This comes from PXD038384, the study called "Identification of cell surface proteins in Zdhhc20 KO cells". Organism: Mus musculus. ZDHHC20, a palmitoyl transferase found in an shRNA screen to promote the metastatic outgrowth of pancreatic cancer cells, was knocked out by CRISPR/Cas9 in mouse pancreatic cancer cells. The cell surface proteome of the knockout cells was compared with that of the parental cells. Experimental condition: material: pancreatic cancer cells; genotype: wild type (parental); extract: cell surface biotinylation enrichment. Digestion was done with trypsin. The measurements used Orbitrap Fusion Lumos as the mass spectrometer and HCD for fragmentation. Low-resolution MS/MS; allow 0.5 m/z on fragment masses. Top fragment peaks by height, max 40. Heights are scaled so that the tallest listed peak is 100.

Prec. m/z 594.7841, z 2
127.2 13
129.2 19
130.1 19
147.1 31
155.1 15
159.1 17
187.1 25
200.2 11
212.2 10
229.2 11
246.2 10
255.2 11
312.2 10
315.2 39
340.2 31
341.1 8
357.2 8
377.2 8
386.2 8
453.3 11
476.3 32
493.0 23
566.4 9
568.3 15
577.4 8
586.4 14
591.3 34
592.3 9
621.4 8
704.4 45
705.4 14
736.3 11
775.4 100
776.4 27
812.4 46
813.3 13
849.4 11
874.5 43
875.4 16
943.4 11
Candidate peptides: {"GEQVALDCTPR": "strong"}
Chemical formula: C48H81N15O18S; Calculated mass: 1187.5605 Da; Precursor mass error: -5.7 ppm; Explained intensity: 53%; Bond coverage: 7 of 10; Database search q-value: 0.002; Protein's organism: Mus musculus; Residues the ladder does not order: C8-R11
Assignments:
  775.4 y7
  704.4 y6
  874.5 y8
  315.2 b3
  591.3 y5
  476.3 y4
  776.4 y7 13C
  187.1 b2
  159.1 a2
  875.4 y8 13C
  705.4 y6 13C
  255.2 y2-NH3
  592.3 y5 13C
  566.4 y10++
  386.2 a4